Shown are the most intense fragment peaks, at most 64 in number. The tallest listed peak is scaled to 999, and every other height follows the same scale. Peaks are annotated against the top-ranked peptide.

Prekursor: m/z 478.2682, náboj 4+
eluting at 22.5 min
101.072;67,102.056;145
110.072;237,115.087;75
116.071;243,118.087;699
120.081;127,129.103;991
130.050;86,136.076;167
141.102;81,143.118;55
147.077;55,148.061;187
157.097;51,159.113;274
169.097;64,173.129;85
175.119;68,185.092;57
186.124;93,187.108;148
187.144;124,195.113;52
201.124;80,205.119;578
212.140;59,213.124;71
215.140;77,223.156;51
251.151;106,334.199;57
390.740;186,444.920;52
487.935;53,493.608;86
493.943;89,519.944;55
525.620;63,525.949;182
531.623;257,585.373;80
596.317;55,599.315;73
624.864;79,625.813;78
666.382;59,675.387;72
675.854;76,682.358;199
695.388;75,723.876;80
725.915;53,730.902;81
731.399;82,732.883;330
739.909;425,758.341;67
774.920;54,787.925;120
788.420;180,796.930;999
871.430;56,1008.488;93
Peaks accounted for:
y1 118.087
y2 205.119
b6 585.373
b11 2+ 624.864
b12 2+ 675.387
b13 2+ 739.909
b13 3+ 493.608
b14 2+ 796.930
b14 3+ 531.623
y2-H2O 187.108
b2-H2O 212.140
b2-NH3 213.124
b12-H2O 2+ 666.382
b13-H2O 2+ 730.902
b13-NH3 2+ 731.399
b14-H2O 2+ 787.925
b14-NH3 2+ 788.420
int IS-CO 173.129
int GK 186.124
int TL-CO 187.144
int IS 201.124
int TL 215.140
int HI-CO 223.156
int HI 251.151
Q immonium 101.072
E immonium 102.056
H immonium 110.072
b13 3+ 13C 493.943
First choice: KTLGGKHIRQETENISV (90%)
Modified residues: none; Formula: C81H140N26O27; Calculated monoisotopic mass: 1909.0381 Da; Error: +2.9 ppm; Share of listed intensity explained: 53%; Bonds covered: 7 of 16; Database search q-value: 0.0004; Observed mass: 1909.044 Da

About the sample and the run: The origin of the sample is Macrostomum lignano. Experimental condition: strain: DV1; material: tail tissue; extract: deglycosylated. Enzyme: Lys-N. Spectra were recorded on Q Exactive using HCD fragmentation.